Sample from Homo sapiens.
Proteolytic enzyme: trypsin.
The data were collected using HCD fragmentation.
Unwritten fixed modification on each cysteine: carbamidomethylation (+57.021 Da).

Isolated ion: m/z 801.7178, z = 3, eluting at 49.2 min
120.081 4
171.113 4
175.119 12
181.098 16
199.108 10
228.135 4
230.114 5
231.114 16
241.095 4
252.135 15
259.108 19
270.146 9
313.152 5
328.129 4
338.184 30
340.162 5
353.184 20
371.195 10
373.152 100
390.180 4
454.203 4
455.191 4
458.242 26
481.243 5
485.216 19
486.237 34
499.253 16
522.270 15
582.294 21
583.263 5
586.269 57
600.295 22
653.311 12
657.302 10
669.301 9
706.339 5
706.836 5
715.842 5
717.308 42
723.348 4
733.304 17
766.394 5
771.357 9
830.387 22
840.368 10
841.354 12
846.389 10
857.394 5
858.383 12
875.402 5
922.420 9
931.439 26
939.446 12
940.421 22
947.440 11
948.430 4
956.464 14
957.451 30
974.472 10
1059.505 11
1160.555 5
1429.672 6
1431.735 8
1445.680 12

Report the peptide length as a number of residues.
Number of residues: 21.

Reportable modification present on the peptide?
Reportable modification: yes; oxidation on M19.

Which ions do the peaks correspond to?
175.119 y1+, 338.184 y2+, 485.216 y3+, 586.269 y4+, 717.308 y5+, 830.387 y6+, 931.439 y7+, 1059.505 y8+, 1160.555 y9+, 1429.672 y12+, 390.180 b3+, 875.402 b8+, 974.472 b9+, 522.270 y4-CH4SO+, 653.311 y5-CH4SO+, 766.394 y6-CH4SO+, 706.339 y12-H2O++, 706.836 y12-NH3++, 259.108 b2-NH3+, 373.152 b3-NH3+, 486.237 b4-NH3+, 657.302 b6-NH3+, 771.357 b7-NH3+, 857.394 b8-H2O+, 858.383 b8-NH3+, 956.464 b9-H2O+, 957.451 b9-NH3+, 171.113 PT-CO internal, 181.098 PT-H2O internal, 199.108 PT internal, 228.135 NL internal, 230.114 TQ internal, 252.135 PTA-H2O internal, 270.146 PTA internal, 371.195 PTAT internal, 499.253 PTATQ internal, 120.081 imm F

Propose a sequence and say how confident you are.
1. QFNLNGNSVPTATQTLMTM(ox)YR (confidence 99%)

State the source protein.
TBC1 domain family member 9 (TBC1D9, Q6ZT07), residues 448 to 468.